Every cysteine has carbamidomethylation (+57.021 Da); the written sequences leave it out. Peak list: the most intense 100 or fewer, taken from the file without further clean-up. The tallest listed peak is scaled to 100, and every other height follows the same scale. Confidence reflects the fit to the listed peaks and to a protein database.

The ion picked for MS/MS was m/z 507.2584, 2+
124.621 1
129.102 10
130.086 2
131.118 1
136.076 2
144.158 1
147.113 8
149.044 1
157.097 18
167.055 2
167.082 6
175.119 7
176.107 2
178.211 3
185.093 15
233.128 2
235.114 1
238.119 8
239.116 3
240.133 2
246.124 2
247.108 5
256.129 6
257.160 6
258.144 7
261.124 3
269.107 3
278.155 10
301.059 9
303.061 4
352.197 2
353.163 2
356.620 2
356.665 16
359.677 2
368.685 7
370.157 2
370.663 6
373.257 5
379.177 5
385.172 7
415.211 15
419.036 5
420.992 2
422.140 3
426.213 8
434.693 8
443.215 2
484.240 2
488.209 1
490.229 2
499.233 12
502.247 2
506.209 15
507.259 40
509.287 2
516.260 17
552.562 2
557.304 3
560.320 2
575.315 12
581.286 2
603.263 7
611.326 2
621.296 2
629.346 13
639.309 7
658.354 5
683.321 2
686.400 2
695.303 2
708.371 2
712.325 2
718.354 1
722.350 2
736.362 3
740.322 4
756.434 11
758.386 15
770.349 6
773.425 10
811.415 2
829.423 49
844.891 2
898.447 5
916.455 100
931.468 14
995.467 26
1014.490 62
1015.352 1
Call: PSAEITHMK
How sure: 0.99
PTMs: none
Formula: C43H72N12O14S
Calculated monoisotopic mass: 1012.5012 Da
Precursor error: +1.1 ppm
Matched intensity: 53%
Bond coverage: 8 of 8
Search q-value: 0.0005
Neutral mass: 1012.502 Da
Annotated peaks: 916.46 y8, 829.42 y7, 507.26 prec 2+, 157.10 a2, 516.26 y4, 758.39 y6, 415.21 y3, 185.09 b2, 629.35 y5, 499.23 y4-NH3, 129.10 y1-H2O, 278.16 y2, 238.12 b3-H2O, 147.11 y1, 385.17 b4, 368.69 b7 2+, 256.13 b3, 167.08 b2-H2O, 898.45 y8-H2O, 261.12 y2-NH3, 239.12 int(TH), 269.11 int(HM), 736.36 b7, 370.16 int(THM), 811.42 y7-H2O, 352.20 int(ITH), 708.37 a7, 130.09 y1-NH3, 359.68 b7-H2O 2+, 718.35 b7-H2O

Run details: The study covers Spodoptera frugiperda and Trichoplusia ni. The sample: strain: High Five; material: cells; extract: tryptic peptides, high pH reversed-phase prefractionated; method: MaxQuant Andromeda peak list, HCD FTMS. For digestion, trypsin was used. Processing: isotope clusters collapsed and converted to charge 1; other peaks left as measured.